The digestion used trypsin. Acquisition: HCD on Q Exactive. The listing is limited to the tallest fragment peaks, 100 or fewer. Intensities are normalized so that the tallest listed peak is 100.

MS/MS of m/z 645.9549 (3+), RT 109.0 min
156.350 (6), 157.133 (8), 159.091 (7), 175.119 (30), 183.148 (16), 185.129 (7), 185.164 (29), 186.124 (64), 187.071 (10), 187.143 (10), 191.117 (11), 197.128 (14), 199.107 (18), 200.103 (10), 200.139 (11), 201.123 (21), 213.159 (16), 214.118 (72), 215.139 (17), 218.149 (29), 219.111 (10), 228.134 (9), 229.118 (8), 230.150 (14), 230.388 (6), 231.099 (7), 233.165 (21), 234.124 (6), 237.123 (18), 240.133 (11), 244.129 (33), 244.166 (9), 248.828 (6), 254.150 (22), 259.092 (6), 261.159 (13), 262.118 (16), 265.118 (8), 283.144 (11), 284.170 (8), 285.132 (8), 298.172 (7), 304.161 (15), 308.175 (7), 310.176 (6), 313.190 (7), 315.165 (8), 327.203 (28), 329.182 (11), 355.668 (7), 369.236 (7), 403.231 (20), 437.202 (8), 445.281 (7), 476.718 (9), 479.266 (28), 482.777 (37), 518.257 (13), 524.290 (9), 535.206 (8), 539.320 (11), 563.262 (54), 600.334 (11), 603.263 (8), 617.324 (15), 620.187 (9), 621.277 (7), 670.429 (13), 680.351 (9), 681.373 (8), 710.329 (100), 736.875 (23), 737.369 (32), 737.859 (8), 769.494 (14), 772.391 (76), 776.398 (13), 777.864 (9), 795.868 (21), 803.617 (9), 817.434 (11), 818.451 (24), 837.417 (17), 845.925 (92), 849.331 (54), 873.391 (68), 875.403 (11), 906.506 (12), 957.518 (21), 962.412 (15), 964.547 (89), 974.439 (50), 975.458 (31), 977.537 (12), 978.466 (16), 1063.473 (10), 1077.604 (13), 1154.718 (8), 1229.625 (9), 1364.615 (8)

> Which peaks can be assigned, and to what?
175.119 y1+ +R | 304.161 y2+ +E | 403.231 y3+ +V | 563.262 y4+ +C(+57.02) | 710.329 y5+ +F | 355.668 y5++ | 873.391 y6+ +Y | 437.202 y6++ | 974.439 y7+ +T | 230.150 b2+ +TK | 603.263 b5+ +EED | 849.331 b7+ +MD | 962.412 b8+ +I | 1063.473 b9+ +T

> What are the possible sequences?
TKEEDMDITYFC(+57.02)VER (secure)

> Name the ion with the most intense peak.
The peak at m/z 710.329 is the ion y5+, which here means the last 5 residues (FCVER), charge 1+.

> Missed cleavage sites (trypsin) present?
1 altogether: after K2.

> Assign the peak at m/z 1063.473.
The m/z 1063.473 peak is b9+, meaning the first 9 residues (TKEEDMDIT), charge 1+.

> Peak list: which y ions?
y1, y2, y3, y4, y5, y6 and y7.